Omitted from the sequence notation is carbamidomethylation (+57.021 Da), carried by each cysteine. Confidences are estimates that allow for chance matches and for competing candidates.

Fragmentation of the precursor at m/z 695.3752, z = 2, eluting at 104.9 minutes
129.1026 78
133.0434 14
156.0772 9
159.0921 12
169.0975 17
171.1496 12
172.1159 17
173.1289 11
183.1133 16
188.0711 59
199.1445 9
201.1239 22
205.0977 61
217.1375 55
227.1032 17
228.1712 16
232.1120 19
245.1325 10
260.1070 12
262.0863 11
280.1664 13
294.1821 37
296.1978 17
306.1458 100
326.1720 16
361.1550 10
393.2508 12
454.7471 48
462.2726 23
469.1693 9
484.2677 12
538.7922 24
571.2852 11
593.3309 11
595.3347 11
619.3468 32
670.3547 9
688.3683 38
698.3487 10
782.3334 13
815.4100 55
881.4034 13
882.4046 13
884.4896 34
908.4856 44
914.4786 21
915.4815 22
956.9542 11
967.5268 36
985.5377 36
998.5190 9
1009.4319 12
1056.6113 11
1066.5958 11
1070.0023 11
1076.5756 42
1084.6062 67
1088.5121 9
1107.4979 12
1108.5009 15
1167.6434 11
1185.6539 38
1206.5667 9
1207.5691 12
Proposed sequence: KGYLPEPVTVTW
Assignment confidence: 99%
Mods: none; Precursor error: +1.3 ppm; Order not shown by the fragments: K1-L4, P5-E6, P7-V8
Fragment annotation: 159.09 imm. W, 169.10 b2-17, 205.10 y1, 306.15 y2, 326.17 EPV internal, 462.27 b4, 484.27 b9-18(2+), 593.33 b11(2+), 670.35 b6-18, 688.37 b6, 884.49 b8, 967.53 b9-18, 985.54 b9, 1056.61 a10, 1066.60 b10-18, 1084.61 b10, 1167.64 b11-18, 1185.65 b11

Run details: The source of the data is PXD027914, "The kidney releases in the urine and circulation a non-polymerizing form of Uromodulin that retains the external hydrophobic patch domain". The sample under study is from Homo sapiens. Sample details: method: Orbitrap Fusion Lumos, chymotrypsin digest, EThcD. Digest: chymotrypsin. For these spectra the fragmentation method was HCD.